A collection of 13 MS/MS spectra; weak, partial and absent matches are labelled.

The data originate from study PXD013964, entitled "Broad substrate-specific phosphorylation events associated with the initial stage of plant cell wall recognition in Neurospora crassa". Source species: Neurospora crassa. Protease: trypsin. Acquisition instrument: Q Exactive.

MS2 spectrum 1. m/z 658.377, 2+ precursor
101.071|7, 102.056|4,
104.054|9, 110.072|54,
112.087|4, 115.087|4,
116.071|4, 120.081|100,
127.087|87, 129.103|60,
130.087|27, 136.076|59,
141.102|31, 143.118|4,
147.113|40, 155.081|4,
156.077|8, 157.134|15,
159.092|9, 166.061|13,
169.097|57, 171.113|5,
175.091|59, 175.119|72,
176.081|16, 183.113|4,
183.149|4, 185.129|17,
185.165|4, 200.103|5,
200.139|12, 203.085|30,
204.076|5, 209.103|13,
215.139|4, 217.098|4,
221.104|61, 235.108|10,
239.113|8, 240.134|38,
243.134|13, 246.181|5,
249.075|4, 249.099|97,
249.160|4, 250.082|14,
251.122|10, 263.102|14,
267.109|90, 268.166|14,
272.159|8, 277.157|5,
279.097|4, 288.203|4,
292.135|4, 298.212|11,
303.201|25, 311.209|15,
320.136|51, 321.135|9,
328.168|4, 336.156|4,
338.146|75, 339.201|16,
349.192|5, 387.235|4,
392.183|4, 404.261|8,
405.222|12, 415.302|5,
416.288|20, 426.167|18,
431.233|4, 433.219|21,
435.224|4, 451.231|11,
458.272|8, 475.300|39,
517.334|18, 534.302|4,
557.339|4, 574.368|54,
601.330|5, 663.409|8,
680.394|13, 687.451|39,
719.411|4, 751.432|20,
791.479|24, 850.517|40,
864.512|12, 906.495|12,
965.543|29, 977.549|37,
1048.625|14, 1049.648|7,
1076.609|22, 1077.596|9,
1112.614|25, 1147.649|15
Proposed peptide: APAVADQYLVLR - strong
Explained intensity: 20%
Cleavages seen: 8 of 11
Protein match: Thioesterase (NCU09895, Q7S204)
Precursor neutral mass: 1314.739 Da
Peak annotations: y1 at 175.119, Imm-Y at 136.076, b2 at 169.097, b3 at 240.134, y8 at 977.549, a2 at 141.102, y6 at 791.479, y9 at 1076.609, b4 at 339.201, y10 at 1147.649, a4 at 311.209, y7 at 906.495, y5 at 663.409, Imm-Q at 101.071, Imm-R-NH3 at 112.087, y2 at 288.203
Probable co-eluting peptide: EHALLAYTLGVK (2+), giving y1 at 147.113, y2 at 246.181, b2 at 267.109, y3 at 303.201, b3 at 338.146, y4 at 416.288, b4 at 451.231, y5 at 517.334, y6 at 680.394, y7 at 751.432

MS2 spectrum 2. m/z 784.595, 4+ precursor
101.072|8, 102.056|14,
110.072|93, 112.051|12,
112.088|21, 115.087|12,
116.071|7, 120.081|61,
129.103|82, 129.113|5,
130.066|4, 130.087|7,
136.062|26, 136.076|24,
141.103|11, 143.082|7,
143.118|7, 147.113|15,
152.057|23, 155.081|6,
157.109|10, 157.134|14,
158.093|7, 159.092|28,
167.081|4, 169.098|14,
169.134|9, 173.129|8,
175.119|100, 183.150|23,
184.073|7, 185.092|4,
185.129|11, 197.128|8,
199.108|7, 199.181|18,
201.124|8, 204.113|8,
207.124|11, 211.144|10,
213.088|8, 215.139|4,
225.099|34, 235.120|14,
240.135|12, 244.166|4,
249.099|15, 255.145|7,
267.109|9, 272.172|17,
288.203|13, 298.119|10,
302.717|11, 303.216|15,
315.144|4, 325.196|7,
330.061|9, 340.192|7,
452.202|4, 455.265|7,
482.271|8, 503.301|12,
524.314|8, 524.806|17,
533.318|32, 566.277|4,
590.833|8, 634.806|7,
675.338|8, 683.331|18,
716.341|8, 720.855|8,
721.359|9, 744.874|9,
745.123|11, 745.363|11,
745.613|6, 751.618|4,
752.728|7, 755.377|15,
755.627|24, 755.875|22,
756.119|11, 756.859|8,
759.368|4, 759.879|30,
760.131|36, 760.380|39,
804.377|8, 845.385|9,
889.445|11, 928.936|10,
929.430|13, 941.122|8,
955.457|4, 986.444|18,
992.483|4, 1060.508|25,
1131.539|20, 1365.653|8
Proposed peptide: WQHSPDGM[Oxidation]VHS[Phospho]PTLTPHAGAQEEENKR - weak; else WQHSPDGM[Oxidation]VHSPTLT[Phospho]PHAGAQEEENKR - very weak; else WQHS[Phospho]PDGM[Oxidation]VHSPTLTPHAGAQEEENKR - very weak
The doubt is over which residue is modified.
Protein match: Glycerophosphocholine acyltransferase 1 (NCU01324, V5IN04)
Precursor neutral mass: 3134.351 Da
Peak annotations (first sequence): y1 at 175.119, Imm-H at 110.072, Imm-W at 159.092, y9 at 1060.508, Imm-R-NH3 at 112.088, y10 at 1131.539, y8-NH3 at 986.444, y12²⁺ at 683.331, y2 at 303.216, Imm-E at 102.056, y16²⁺ at 889.445, b2-NH3 at 298.119, y1-H2O at 157.109, y12 at 1365.653, Imm-Q at 101.072, y6 at 804.377, y5 at 675.338, y1-NH3 at 158.093, y11²⁺ at 634.806, Imm-R at 129.113, b3 at 452.202, y10²⁺ at 566.277, b2 at 315.144, y18-H3PO4²⁺ at 992.483

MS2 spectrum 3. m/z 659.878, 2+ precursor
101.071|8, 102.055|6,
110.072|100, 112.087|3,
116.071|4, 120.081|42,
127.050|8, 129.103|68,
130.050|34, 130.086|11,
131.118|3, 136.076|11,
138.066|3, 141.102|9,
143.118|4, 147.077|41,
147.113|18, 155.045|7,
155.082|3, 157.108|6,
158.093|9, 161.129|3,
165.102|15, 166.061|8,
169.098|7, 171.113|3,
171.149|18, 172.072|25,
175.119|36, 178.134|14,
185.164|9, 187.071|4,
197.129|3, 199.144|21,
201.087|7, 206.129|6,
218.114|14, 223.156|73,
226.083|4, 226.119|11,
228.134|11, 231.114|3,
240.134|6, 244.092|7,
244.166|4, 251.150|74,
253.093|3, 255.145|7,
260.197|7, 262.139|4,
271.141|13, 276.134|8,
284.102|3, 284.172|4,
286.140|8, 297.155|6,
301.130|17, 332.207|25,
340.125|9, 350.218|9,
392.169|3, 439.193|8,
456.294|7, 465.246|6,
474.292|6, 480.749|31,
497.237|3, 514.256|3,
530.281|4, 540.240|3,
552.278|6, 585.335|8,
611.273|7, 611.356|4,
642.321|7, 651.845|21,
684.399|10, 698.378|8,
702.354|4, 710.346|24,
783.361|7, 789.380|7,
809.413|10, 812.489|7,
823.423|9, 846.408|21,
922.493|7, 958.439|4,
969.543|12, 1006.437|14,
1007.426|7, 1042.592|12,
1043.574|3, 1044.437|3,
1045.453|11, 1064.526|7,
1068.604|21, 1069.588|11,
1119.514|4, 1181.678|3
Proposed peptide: HLVATVSHDVLK - very strong
Explained intensity: 39%
Cleavages seen: 9 of 11
Protein match: Uncharacterized protein (NCU00265, Q7RZU8)
Precursor neutral mass: 1317.741 Da
Peak annotations: Imm-H at 110.072, b2 at 251.150, a2 at 223.156, y1-H2O at 129.103, b9²⁺ at 480.749, b3-H2O at 332.207, y10 at 1068.604, y1 at 147.113, y9 at 969.543, y1-NH3 at 130.086, b3 at 350.218, internal SHD at 340.125, y6 at 698.378, internal VSHD at 439.193, y2 at 260.197, internal HDVL at 465.246, y4 at 474.292, b10²⁺ at 530.281, y5 at 611.356, y11 at 1181.678

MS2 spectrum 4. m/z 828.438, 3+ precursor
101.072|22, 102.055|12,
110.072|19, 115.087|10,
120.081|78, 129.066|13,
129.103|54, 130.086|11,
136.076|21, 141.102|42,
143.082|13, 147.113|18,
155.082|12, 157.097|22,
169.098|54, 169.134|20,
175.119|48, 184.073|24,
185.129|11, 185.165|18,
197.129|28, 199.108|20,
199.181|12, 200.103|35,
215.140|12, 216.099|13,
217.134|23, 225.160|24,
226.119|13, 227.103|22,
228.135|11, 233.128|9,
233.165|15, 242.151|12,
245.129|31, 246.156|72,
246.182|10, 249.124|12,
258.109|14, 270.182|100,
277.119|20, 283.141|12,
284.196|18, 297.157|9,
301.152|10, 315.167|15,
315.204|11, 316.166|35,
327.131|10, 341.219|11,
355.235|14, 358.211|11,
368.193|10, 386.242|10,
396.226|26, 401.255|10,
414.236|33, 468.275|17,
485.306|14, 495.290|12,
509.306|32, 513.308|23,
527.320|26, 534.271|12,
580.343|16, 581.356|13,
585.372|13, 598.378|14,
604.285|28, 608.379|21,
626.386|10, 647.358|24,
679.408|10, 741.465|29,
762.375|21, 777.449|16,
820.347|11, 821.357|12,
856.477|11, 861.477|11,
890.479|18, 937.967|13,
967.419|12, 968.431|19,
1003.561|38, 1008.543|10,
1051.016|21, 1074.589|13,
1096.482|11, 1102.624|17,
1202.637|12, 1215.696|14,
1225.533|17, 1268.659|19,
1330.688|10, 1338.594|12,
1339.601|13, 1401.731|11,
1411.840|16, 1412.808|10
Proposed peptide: GVIIPESQEEAQQALKDIMLDR - strong
Explained intensity: 22%
Cleavages seen: 13 of 21
Protein match: Phosphoribosylformylglycinamidine cyclo-ligase (NCU00177, Q7RXB0)
Precursor neutral mass: 2482.292 Da
Peak annotations: b3 at 270.182, a2 at 129.103, y1 at 175.119, y8 at 1003.561, y5 at 647.358, Imm-Q at 101.072, b2 at 157.097, y18²⁺ at 1051.016, y6 at 762.375, y7 at 890.479, y9 at 1074.589, y16²⁺ at 937.967, Imm-E at 102.055, y10 at 1202.637, y4 at 534.271, y12 at 1401.731

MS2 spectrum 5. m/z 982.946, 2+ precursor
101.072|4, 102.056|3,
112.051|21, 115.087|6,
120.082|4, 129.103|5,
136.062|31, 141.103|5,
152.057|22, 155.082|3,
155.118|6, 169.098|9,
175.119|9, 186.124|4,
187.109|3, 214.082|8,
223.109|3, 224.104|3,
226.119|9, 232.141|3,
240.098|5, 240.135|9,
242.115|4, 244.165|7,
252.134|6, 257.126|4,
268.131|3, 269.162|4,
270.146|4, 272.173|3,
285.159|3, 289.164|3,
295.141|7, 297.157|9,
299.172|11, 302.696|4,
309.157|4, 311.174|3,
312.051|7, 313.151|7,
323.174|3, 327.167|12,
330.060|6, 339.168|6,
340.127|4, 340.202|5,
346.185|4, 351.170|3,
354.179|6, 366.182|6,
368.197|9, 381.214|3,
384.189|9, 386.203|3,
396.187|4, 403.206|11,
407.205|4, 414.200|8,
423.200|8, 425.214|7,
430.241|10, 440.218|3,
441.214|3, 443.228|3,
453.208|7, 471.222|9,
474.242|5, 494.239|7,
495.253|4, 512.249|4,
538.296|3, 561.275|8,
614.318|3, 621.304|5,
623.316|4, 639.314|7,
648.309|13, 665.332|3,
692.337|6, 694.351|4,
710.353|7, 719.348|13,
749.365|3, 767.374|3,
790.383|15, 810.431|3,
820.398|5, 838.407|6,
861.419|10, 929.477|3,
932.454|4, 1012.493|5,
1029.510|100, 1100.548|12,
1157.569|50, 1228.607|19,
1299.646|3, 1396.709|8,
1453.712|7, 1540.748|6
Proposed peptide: S[Phospho]GSISGPAAGAPAAAASSAGGGGR - weak; else SGS[Phospho]ISGPAAGAPAAAASSAGGGGR - weak; else SGSIS[Phospho]GPAAGAPAAAASSAGGGGR - very weak
The doubt is over which residue is modified.
Protein match: Mediator of RNA polymerase II transcription subunit 4 (MED4, Q7SA34)
Precursor neutral mass: 1963.877 Da
Peak annotations (first sequence): y13 at 1029.510, y15 at 1157.569, y16 at 1228.607, y10 at 790.383, y9 at 719.348, y8 at 648.309, b4-H3PO4 at 327.167, y14 at 1100.548, y5 at 403.206, y11 at 861.419, internal GPA at 226.119, y1 at 175.119, internal PA at 169.098, internal PAA at 240.135, b6-H3PO4 at 471.222, internal GPAA at 297.157, internal PAAGA at 368.197, y18 at 1396.709, y7 at 561.275, b3-H3PO4 at 214.082, b5-H3PO4 at 414.200, b8-H3PO4 at 639.314, b9-H3PO4 at 710.353, y19 at 1453.712, internal SGPA at 313.151, b11-H3PO4 at 838.407, y20 at 1540.748, y6 at 474.242, internal PA-CO at 141.103, y13-NH3 at 1012.493, internal SGP at 242.115, y12 at 932.454, y4 at 346.185, internal GP at 155.082, internal AAAA at 285.159, internal APAA at 311.174, y2 at 232.141, y3 at 289.164, y17 at 1299.646, b10-H3PO4 at 767.374, internal SGP-H2O at 224.104

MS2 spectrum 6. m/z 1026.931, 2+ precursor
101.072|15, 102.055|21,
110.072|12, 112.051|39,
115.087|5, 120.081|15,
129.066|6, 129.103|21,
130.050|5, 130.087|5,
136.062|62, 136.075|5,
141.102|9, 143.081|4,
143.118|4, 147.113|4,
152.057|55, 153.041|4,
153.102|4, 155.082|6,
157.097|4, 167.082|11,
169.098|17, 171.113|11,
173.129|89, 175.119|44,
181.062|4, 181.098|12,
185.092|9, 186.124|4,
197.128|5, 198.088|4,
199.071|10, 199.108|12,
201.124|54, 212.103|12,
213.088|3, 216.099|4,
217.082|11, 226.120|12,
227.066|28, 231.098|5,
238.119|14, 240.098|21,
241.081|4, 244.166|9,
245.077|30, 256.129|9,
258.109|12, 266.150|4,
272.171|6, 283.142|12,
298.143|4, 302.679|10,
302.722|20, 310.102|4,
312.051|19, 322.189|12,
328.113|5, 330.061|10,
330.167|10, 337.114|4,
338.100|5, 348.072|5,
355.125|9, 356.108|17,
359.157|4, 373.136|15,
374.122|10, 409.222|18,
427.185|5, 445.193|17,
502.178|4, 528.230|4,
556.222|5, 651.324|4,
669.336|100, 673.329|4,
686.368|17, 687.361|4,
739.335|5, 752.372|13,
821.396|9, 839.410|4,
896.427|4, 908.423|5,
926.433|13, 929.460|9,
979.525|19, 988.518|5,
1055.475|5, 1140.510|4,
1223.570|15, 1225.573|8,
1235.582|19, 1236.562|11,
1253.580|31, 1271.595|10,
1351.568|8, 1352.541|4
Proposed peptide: SIEDEQPTESST[Phospho]PYSFR - moderate; else SIEDEQPTESS[Phospho]TPYSFR - very weak
The doubt is over which residue is modified.
Protein match: Histone-lysine N-methyltransferase set9 (hlm-1, Q7SBJ9)
Precursor neutral mass: 2051.847 Da
Peak annotations (first sequence): y5 at 669.336, a2 at 173.129, b2 at 201.124, y1 at 175.119, y11-H3PO4 at 1253.580, Imm-E at 102.055, y3 at 409.222, b4 at 445.193, internal EDE-H2O at 356.108, internal DEQ at 373.136, Imm-Q at 101.072, Imm-F at 120.081, y8-H3PO4 at 926.433, y6-H3PO4 at 752.372, y2 at 322.189, b3 at 330.167, internal EDE at 374.122, internal DEQ-H2O at 355.125, y11 at 1351.568, y9-H3PO4 at 1055.475, b4-H2O at 427.185, Imm-Y at 136.075, b5-H2O at 556.222, y7-H3PO4 at 839.410, y5-H2O at 651.324, internal EDEQ at 502.178

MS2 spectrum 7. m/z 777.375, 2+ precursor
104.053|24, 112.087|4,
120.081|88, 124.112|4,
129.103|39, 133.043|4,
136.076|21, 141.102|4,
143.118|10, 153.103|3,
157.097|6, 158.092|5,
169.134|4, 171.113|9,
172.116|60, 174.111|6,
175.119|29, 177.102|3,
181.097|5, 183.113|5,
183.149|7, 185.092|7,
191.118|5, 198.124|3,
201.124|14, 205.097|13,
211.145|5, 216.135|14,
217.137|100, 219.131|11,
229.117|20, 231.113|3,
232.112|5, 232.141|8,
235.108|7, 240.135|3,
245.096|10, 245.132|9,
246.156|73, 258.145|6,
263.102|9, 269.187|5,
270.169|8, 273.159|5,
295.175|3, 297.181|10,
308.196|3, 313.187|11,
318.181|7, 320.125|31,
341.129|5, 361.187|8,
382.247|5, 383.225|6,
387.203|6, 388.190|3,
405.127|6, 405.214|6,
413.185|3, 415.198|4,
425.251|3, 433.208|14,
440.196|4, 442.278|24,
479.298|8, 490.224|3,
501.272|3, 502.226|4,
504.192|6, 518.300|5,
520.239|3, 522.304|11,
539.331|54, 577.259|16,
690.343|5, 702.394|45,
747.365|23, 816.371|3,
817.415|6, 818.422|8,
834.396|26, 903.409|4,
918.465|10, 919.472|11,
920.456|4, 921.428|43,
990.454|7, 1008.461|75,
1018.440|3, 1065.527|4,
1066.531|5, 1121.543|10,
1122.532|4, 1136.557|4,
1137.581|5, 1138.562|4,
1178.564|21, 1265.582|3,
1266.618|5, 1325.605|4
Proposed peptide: LDFGLSSSGLSEDAR - very strong
Explained intensity: 42%
Cleavages seen: 13 of 14
Protein match: Glucose-6-phosphate 1-epimerase (NCU02786, V5IRA9)
Precursor neutral mass: 1552.735 Da
Peak annotations: Imm-F at 120.081, y10 at 1008.461, y2 at 246.156, y9 at 921.428, internal DFG at 320.125, y1 at 175.119, y8 at 834.396, y7 at 747.365, y12 at 1178.564, b2 at 229.117, y5 at 577.259, a2 at 201.124, b4 at 433.208, y11 at 1121.543, y3 at 361.187, internal FGL at 318.181, y10-H2O at 990.454, a4 at 405.214, internal GLS at 258.145, y6 at 690.343, y1-NH3 at 158.092, b4-H2O at 415.198, y9-H2O at 903.409, Imm-R-NH3 at 112.087, y4 at 490.224, internal GLS-H2O at 240.135

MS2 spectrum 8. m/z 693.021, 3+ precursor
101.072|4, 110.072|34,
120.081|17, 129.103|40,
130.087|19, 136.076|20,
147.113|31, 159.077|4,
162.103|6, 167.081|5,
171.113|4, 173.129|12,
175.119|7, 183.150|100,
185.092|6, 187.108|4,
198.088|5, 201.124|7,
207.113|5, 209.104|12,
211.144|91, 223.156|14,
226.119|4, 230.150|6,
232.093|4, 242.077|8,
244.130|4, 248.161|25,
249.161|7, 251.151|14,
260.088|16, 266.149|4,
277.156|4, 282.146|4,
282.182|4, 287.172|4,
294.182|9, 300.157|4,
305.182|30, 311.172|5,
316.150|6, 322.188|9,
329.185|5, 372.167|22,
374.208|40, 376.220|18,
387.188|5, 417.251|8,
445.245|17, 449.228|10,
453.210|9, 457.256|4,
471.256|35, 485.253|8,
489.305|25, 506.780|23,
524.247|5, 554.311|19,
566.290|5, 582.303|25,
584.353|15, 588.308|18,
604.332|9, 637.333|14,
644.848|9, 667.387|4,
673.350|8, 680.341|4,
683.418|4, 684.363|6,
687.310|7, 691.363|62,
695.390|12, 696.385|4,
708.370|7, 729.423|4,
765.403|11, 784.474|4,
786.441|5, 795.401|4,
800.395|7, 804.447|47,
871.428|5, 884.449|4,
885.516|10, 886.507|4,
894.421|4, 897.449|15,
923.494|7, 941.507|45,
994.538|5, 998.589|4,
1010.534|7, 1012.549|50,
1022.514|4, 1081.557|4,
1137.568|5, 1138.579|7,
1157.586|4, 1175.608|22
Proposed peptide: QSLPSVSELNKDNIEEFK - strong
Explained intensity: 15%
Cleavages seen: 6 of 17
Protein match: Protein disulfide-isomerase (NCU09223, Q7S399)
Precursor neutral mass: 2076.041 Da
Peak annotations: b9 at 941.507, y1-H2O at 129.103, y1 at 147.113, y1-NH3 at 130.087, Imm-F at 120.081, y2 at 294.182, b9-H2O at 923.494, b2-H2O at 198.088, b3-H2O at 311.172, b3 at 329.185, a1 at 101.072, y7 at 894.421, y8 at 1022.514, y2-NH3 at 277.156

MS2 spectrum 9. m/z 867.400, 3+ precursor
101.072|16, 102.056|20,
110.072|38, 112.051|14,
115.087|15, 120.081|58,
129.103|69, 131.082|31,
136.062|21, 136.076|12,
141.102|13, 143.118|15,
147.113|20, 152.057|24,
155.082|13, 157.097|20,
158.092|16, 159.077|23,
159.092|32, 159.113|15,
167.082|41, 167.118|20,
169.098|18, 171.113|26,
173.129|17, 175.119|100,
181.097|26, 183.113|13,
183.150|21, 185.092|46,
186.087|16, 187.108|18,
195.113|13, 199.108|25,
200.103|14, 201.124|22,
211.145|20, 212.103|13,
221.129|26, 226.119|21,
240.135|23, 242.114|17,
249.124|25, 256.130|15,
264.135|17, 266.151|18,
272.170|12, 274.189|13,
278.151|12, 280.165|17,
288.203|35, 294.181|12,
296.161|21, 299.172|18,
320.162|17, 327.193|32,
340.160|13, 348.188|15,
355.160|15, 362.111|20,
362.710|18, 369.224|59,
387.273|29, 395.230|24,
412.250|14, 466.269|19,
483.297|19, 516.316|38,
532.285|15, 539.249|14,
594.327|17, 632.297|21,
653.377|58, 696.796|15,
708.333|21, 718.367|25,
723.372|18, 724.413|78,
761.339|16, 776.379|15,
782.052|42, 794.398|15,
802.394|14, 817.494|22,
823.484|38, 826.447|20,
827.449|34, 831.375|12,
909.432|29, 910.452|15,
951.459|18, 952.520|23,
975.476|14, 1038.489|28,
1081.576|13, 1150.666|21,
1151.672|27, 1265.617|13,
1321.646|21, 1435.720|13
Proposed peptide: SAPPTVAQEADGIS[Phospho]DEEVAHELVR - very strong
Explained intensity: 35%
Cleavages seen: 11 of 23
Protein match: ABC transporter (NCU04021, Q7RZJ1)
Precursor neutral mass: 2599.178 Da
Peak annotations: y1 at 175.119, y6 at 724.413, y5 at 653.377, Imm-H at 110.072, y7 at 823.484, y4 at 516.316, y5²⁺ at 327.193, a2 at 131.082, y3 at 387.273, y13-H3PO4²⁺ at 718.367, internal PPTV at 395.230, b2 at 159.077, y8 at 952.520, internal PPT at 296.161, Imm-E at 102.056, internal PPTVA at 466.269, y6²⁺ at 362.710, internal APP at 266.151, internal VAQ at 299.172, internal PPTVAQ at 594.327, Imm-Q at 101.072, y1-NH3 at 158.092, y9-H2O²⁺ at 532.285, b3 at 256.130, y7²⁺ at 412.250, y18-H3PO4²⁺ at 975.476, y11-H3PO4 at 1265.617, y13-H3PO4 at 1435.720, y2 at 274.189, y9 at 1081.576, internal PPT-H2O at 278.151

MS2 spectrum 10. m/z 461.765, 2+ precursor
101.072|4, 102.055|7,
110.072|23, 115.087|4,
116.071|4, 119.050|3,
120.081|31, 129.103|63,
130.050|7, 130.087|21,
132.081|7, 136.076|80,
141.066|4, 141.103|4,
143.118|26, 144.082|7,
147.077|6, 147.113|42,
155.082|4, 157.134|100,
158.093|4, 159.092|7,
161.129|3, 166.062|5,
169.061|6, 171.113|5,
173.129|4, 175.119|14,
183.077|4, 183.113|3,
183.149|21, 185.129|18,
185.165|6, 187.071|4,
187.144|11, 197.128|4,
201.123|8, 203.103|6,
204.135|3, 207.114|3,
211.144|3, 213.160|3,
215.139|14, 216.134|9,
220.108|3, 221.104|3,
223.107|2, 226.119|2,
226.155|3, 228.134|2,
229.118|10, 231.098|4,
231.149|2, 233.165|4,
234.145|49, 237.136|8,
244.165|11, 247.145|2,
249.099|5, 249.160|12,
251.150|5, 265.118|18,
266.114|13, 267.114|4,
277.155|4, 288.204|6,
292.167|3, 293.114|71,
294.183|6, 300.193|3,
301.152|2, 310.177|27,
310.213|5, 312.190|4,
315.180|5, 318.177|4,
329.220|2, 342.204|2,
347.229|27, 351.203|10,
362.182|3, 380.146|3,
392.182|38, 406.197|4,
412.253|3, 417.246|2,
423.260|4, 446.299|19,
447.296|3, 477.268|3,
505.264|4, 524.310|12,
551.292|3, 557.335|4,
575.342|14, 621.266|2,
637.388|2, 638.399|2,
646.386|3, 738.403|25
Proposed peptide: ALYEVISK - very strong
Explained intensity: 49%
Cleavages seen: 6 of 7
Protein match: eIF-2-alpha kinase activator GCN1 (NCU05803, Q7S5P0)
Precursor neutral mass: 921.515 Da
Peak annotations: a2 at 157.134, Imm-Y at 136.076, y1-H2O at 129.103, y2 at 234.145, y1 at 147.113, internal YEV at 392.182, y3 at 347.229, y6 at 738.403, y1-NH3 at 130.087, y4 at 446.299, b2 at 185.129, y5 at 575.342, y4-NH3²⁺ at 215.139, y2-H2O at 216.134, Imm-E at 102.055, internal LYE at 406.197, y5-H2O at 557.335, internal LYEV at 505.264, internal VIS at 300.193, y3-H2O at 329.220, internal EVI at 342.204, y7-H2O²⁺ at 417.246

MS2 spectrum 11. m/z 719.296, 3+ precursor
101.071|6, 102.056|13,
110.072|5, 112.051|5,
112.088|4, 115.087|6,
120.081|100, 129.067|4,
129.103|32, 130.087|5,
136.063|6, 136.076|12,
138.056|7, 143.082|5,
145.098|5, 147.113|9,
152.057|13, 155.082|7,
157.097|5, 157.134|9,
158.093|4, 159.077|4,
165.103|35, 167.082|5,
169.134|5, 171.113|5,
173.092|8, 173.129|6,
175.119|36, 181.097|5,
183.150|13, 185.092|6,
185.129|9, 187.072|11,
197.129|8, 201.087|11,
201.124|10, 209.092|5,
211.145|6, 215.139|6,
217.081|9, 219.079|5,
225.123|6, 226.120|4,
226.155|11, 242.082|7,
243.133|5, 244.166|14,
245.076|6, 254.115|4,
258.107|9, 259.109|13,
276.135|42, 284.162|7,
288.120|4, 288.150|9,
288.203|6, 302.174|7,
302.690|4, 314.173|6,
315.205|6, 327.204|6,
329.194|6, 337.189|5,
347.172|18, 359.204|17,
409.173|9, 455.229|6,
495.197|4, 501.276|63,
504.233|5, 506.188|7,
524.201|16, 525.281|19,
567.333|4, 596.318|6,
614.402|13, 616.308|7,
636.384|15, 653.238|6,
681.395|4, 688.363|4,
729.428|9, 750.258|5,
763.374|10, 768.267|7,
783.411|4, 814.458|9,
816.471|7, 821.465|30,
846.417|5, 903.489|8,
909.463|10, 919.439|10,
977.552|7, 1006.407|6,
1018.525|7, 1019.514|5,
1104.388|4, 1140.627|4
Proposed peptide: RMS[Phospho]FNTGDDAAM[Oxidation]FDPSAAR - weak; else RMSFNT[Phospho]GDDAAM[Oxidation]FDPSAAR - very weak
The doubt is over which residue is modified.
Protein match: Rho guanyl nucleotide exchange factor (rgf3, V5IQ08)
Precursor neutral mass: 2154.866 Da
Peak annotations (first sequence): Imm-F at 120.081, y5 at 501.276, y1 at 175.119, y7 at 763.374, internal DAA at 258.107, b2 at 288.150, y6 at 616.308, b9-H3PO4 at 1006.407, b2-NH3²⁺ at 136.063, y8-CH4SO at 846.417, b4-H3PO4 at 504.233, Imm-R-NH3 at 112.088, y1-NH3 at 158.093, b9 at 1104.388

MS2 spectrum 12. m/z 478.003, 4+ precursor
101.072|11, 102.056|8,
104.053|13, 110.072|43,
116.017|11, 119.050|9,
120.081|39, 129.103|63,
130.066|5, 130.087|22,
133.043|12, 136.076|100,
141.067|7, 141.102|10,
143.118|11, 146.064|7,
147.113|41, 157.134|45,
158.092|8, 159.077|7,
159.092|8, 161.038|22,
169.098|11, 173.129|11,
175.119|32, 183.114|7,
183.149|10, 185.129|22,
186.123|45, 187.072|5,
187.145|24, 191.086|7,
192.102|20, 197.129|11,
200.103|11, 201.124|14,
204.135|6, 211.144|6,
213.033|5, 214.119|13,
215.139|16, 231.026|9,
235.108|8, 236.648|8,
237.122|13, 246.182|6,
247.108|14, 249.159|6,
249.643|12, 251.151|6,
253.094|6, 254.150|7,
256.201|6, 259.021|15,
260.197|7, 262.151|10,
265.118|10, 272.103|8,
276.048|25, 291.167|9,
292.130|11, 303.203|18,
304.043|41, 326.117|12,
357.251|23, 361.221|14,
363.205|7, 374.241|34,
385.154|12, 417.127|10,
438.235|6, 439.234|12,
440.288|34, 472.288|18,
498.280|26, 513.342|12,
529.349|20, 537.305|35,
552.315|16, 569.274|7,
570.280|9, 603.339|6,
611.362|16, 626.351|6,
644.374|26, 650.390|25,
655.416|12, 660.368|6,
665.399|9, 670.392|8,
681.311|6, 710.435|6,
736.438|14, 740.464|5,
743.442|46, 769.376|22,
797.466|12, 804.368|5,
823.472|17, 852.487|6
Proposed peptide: YTLPDHNASISVLHVSR - very strong
Explained intensity: 20%
Cleavages seen: 9 of 16
Protein match: Cell division control protein 73 C-terminal domain-containing protein (NCU16790, V5IND2)
Precursor neutral mass: 1907.983 Da
Peak annotations: Imm-Y at 136.076, Imm-H at 110.072, y1 at 175.119, y4 at 498.280, y5 at 611.362, b2-H2O at 247.108, y3 at 361.221, a2 at 237.122, y4²⁺ at 249.643, y7 at 797.466, y2 at 262.151, b2 at 265.118, y1-NH3 at 158.092, y6 at 710.435, y12²⁺ at 660.368

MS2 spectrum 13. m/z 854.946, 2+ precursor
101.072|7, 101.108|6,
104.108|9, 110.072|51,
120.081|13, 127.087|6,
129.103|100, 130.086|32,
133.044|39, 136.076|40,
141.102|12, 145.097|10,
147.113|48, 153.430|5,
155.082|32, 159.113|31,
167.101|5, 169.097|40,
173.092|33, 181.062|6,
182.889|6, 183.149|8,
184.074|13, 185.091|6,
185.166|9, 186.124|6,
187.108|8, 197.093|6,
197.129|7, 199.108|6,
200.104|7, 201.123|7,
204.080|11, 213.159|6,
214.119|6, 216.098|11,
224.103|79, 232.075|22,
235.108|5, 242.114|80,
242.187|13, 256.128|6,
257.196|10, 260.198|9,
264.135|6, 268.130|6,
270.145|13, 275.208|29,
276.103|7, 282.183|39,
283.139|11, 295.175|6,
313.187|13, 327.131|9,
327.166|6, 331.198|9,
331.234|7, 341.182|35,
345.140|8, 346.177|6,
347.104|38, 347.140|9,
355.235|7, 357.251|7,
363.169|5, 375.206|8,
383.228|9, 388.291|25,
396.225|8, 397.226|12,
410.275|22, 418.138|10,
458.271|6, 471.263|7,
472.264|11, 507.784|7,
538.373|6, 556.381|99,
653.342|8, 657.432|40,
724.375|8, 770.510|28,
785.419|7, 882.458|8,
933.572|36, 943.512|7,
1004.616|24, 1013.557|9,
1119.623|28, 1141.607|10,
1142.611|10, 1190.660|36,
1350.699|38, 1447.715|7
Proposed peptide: ATSVC[Carbamidomethyl]ADAYLTPAIKK - very strong
Explained intensity: 68%
Cleavages seen: 12 of 15
Protein match: 5-oxoprolinase (NCU04569, V5INS7)
Precursor neutral mass: 1707.877 Da
Peak annotations: y1-H2O at 129.103, y5 at 556.381, b3-H2O at 242.114, y1 at 147.113, Imm-Y at 136.076, y6 at 657.432, internal PA at 169.097, internal PAI at 282.183, Imm-C(cam) at 133.044, internal C[Carbamidomethyl]AD at 347.104, y12 at 1350.699, y8 at 933.572, y11 at 1190.660, b4-H2O at 341.182, b2 at 173.092, b2-H2O at 155.082, y1-NH3 at 130.086, internal SV-CO at 159.113, y2 at 275.208, y7 at 770.510, y10 at 1119.623, y3 at 388.291, y9 at 1004.616, internal PAIK at 410.275, internal C[Carbamidomethyl]A at 232.075, internal TPA at 270.145, internal IK at 242.187, internal PA-CO at 141.102, internal C[Carbamidomethyl]A-CO at 204.080, y2-H2O at 257.196, internal C[Carbamidomethyl]ADA at 418.138, a2 at 145.097, internal LTPA at 383.228, internal SVC[Carbamidomethyl] at 347.140, internal SV at 187.108, internal TP at 199.108, Imm-K at 101.108, internal AY at 235.108